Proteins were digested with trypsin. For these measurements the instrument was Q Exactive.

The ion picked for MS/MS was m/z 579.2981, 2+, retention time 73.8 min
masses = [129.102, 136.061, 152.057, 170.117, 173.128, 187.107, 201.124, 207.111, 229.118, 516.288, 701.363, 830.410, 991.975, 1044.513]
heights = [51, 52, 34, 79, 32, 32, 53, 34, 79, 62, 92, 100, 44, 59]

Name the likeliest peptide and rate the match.
IDVENANINR
Estimated confidence: 0.99

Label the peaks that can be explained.
ion	m/z
a2	201.12
b2	229.12
y4	516.29
y6	701.36
y7	830.41
y9	1044.51

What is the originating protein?
Neutral ceramidase (AFUA_1G06470, Q4WJC4, Aspergillus fumigatus), residues 208 to 217.

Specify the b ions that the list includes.
b2.